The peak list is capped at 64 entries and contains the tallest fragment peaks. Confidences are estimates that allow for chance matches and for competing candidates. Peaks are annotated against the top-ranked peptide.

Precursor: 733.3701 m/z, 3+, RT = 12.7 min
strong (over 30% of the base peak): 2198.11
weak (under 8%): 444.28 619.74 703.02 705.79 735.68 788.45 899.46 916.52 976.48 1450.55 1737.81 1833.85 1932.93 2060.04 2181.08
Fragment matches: y4 at 444.28, y8 at 788.45, y9 at 916.52, b15-NH3 at 1737.81, b16-H2O at 1833.85, b17-H2O at 1932.93, p at 2198.11
Putative peptide: (cam)-HKVYAC(cam)EVTHQGLSSPVTK
Estimated probability: 0.10
Alternative assignments: HKVYAC(cam)EVTH(cam)QGLSSPVTK (prob. 0.10); H(cam)KVYAC(cam)EVTHQGLSSPVTK (prob. 0.05); something unlisted (prob. 0.75)
The doubt is over which residue is modified.
Precursor neutral mass: 2197.088 Da

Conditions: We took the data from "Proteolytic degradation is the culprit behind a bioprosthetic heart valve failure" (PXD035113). Sample origin: Homo sapiens. Leaflet tissue homogenised in T-PER with protease inhibitors, acetone precipitation, urea, DTT/iodoacetamide, trypsin digestion, C18 ZipTip desalting; nanoUHPLC C18 (Bruker Fifteen column), timsTOF Pro DDA-PASEF, positive mode. Proteolytic enzyme: trypsin.